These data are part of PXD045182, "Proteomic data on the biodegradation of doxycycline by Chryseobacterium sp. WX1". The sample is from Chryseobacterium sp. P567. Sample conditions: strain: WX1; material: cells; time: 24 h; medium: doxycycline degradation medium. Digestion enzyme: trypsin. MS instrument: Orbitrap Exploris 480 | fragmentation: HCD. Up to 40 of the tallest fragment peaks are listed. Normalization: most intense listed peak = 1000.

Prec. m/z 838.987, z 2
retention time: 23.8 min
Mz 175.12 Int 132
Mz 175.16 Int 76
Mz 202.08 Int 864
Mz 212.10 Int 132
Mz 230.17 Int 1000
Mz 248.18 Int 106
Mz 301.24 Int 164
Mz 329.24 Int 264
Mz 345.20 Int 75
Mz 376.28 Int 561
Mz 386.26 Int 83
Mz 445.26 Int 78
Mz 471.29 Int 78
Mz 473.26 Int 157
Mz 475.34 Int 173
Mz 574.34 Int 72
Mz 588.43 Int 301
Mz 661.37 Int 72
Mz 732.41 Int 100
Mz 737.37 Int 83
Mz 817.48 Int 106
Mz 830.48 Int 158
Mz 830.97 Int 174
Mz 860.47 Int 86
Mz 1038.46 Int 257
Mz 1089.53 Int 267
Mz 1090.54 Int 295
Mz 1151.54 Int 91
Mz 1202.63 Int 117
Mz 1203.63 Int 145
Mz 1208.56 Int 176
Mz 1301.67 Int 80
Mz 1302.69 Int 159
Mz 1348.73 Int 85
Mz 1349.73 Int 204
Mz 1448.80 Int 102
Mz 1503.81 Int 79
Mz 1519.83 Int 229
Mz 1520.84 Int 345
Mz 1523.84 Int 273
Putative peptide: (tmt)-VGTSSAQNDLVK(tmt) (good)
Mods: a TMT 6/10/11-plex tag on the N-terminus and a TMT 6/10/11-plex tag on K12; Molecular formula: C66[13C]8H127N17[15N]2O24; Calculated mass: 1675.9510 Da; Matched intensity: 47%; Bonds covered: 9 of 11; Measured neutral mass: 1675.959 Da
Peaks accounted for:
Mz 175.12 Int 132 none
Mz 175.16 Int 76 none
Mz 202.08 Int 864 none
Mz 212.10 Int 132 none
Mz 230.17 Int 1000 whole tag
Mz 248.18 Int 106 none
Mz 301.24 Int 164 a1
Mz 329.24 Int 264 b1
Mz 345.20 Int 75 none
Mz 376.28 Int 561 y1
Mz 386.26 Int 83 b2
Mz 445.26 Int 78 none
Mz 471.29 Int 78 none
Mz 473.26 Int 157 none
Mz 475.34 Int 173 y2
Mz 574.34 Int 72 b4
Mz 588.43 Int 301 y3
Mz 661.37 Int 72 b5
Mz 732.41 Int 100 b6
Mz 737.37 Int 83 none
Mz 817.48 Int 106 none
Mz 830.48 Int 158 none
Mz 830.97 Int 174 none
Mz 860.47 Int 86 b7
Mz 1038.46 Int 257 none
Mz 1089.53 Int 267 b9
Mz 1090.54 Int 295 b9 M+1
Mz 1151.54 Int 91 none
Mz 1202.63 Int 117 b10
Mz 1203.63 Int 145 b10 M+1
Mz 1208.56 Int 176 none
Mz 1301.67 Int 80 none
Mz 1302.69 Int 159 none
Mz 1348.73 Int 85 y11
Mz 1349.73 Int 204 none
Mz 1448.80 Int 102 none
Mz 1503.81 Int 79 none
Mz 1519.83 Int 229 none
Mz 1520.84 Int 345 none
Mz 1523.84 Int 273 none